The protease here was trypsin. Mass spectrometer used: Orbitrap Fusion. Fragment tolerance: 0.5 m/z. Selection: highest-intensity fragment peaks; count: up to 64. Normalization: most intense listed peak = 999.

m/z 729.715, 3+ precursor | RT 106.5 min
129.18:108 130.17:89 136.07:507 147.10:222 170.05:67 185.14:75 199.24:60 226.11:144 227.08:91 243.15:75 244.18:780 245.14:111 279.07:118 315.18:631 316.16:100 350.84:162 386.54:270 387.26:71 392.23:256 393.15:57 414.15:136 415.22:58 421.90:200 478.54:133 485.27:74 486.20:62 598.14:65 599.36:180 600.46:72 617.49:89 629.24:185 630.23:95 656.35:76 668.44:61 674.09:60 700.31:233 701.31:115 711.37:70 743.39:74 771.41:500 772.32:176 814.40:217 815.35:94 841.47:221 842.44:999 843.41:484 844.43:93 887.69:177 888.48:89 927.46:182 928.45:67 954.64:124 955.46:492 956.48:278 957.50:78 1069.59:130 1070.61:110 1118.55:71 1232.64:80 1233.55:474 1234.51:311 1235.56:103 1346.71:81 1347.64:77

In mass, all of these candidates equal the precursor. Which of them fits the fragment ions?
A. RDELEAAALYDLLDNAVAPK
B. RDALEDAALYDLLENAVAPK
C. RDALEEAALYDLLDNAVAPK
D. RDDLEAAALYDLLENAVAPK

Option D, RDDLEAAALYDLLENAVAPK.

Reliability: 99%
Marked peaks: 129.18 a1 or y1-H2O; 136.07 immonium Y; 147.10 y1; 226.11 y2-H2O; 243.15 y5²⁺; 244.18 y2; 315.18 y3; 350.84 b6²⁺; 387.26 b3; 414.15 y4; 421.90 b8²⁺; 478.54 b9²⁺; 485.27 y5; 599.36 y6; 600.46 y6+i; 617.49 b11²⁺; 629.24 b5; 630.23 b5+i; 674.09 b12²⁺; 700.31 b6; 701.31 b6+i; 711.37 y7-NH3; 743.39 a7; 771.41 b7; 772.32 b7+i; 814.40 a8; 841.47 y8; 842.44 b8; 843.41 b8+i; 887.69 b16²⁺; 927.46 a9; 954.64 y9; 955.46 b9; 956.48 b9+i; 1069.59 y10; 1070.61 y10+i; 1118.55 b10; 1232.64 y11; 1233.55 b11; 1234.51 b11+i; 1346.71 b12; 1347.64 b12+i